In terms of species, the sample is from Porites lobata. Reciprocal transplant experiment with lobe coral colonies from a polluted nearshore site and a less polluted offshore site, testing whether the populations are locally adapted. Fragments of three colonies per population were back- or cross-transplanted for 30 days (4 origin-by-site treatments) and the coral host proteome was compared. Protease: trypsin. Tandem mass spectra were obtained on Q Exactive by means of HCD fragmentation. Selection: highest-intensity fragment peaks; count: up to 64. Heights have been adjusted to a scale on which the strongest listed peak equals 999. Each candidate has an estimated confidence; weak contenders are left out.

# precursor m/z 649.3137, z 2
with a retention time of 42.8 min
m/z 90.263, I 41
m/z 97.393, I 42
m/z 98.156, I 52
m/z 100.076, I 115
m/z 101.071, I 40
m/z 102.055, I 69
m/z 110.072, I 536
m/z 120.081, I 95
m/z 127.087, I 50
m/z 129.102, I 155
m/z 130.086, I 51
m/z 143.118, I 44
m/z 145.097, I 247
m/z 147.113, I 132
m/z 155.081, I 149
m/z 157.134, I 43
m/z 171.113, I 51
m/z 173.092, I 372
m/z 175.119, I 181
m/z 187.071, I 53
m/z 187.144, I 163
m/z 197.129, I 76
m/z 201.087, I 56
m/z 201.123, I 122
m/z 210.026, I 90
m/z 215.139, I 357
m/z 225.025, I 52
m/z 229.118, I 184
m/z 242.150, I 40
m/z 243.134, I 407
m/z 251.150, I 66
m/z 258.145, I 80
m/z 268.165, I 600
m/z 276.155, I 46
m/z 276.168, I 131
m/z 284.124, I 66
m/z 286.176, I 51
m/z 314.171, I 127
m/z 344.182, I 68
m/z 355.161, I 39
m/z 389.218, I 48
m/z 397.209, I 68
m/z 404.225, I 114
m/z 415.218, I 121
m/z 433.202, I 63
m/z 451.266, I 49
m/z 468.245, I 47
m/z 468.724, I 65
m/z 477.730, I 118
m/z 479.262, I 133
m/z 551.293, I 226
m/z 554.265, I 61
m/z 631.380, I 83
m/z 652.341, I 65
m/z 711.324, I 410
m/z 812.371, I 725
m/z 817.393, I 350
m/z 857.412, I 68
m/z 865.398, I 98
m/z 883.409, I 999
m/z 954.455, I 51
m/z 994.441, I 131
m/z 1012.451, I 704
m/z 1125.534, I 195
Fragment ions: 175.119 [y1 +R]; 276.168 [y2 +T]; 404.225 [y3 +Q]; 551.293 [y4 +F]; 711.324 [y5 +C[Carbamidomethyl]]; 812.371 [y6 +T]; 883.409 [y7 +A]; 1012.451 [y8 +E]; 1125.534 [y9 +L]; 173.092 [b2 +AT]; 286.176 [b3 +L]; 415.218 [b4 +E]; 865.398 [y7-H2O]; 433.202 [y7-H2O²⁺]; 994.441 [y8-H2O]; 554.265 [y9-H2O²⁺]; 155.081 [b2-H2O]; 268.165 [b3-H2O]; 397.209 [b4-H2O]; 468.245 [b5-H2O]; 145.097 [a2]; 187.144 [int(TL-CO)]; 197.129 [int(TL-H2O)]; 201.087 [int(EA)]; 215.139 [int(TL)]; 243.134 [int(LE)]; 314.171 [int(LEA)]; 344.182 [int(TLE)]; 101.071 [immonium Q]; 102.055 [immonium E]; 120.081 [immonium F]
Rank 1: ATLEATC[Carbamidomethyl]FQTR, probability 99%
Elemental formula: C54H88N16O19S | Theoretical neutral mass: 1296.6132 Da | Share of listed intensity explained: 69% | Protein match: glycerol kinase (PLOB_00013614, A0ABN8NG47) | Precursor neutral mass: 1296.613 Da | Order not fixed by the main ion series: A1-T2